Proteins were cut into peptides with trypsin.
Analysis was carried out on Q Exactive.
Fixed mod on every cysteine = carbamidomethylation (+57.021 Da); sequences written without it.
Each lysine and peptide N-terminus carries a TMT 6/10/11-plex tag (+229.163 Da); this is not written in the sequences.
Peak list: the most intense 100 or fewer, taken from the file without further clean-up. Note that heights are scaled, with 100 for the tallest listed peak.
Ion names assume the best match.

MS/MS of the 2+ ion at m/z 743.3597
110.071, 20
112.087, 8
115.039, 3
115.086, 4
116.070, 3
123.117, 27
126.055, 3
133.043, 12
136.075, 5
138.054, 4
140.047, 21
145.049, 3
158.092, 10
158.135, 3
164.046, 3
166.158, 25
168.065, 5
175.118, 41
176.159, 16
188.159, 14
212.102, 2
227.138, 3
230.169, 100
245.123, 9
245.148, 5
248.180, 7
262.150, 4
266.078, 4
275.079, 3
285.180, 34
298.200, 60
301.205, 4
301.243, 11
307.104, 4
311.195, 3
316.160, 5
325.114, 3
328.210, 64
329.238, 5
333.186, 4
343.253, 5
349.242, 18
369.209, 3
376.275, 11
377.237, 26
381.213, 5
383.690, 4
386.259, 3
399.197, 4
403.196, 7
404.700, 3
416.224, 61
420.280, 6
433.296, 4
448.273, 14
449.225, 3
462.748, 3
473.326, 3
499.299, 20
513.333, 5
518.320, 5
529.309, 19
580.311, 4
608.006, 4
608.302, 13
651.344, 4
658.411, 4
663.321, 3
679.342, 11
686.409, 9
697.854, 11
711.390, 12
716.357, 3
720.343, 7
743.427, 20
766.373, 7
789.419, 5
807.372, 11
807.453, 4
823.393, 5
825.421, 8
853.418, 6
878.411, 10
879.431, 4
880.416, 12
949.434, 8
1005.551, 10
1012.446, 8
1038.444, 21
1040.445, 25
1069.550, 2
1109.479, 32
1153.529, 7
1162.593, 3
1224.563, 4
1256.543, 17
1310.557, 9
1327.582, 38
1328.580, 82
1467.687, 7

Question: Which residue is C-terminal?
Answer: Arginine, i.e. R.

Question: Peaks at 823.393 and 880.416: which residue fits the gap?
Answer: Observed difference: 57.023. Matching residue: glycine (G). Residue mass: 57.021.

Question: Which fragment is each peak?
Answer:
R-NH3 immonium	112.087
C(cam) immonium	133.043
y1-NH3	158.092
y1	175.118
intact tag	230.169
y2-NH3	245.123
y2	262.150
int(GGC)	275.079
y3-NH3	316.160
y3	333.186
a1	349.242
b1	377.237
a2	420.280
b2	448.273
a3	580.311
b3	608.302
a4	651.344
y6	663.321
b4	679.342
y7	720.343
b5	766.373
y8	807.372
b6	823.393
y9	878.411
b7	880.416
a8	1012.446
y10	1038.444
b8	1040.445
y11	1109.479
b9	1153.529
b10	1224.563

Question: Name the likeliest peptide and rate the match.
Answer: FACASGGCIASR, almost certain, 99%

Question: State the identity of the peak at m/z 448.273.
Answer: The ion observed at m/z 448.273 is b2. It represents the first 2 residues (FA), charge 1+.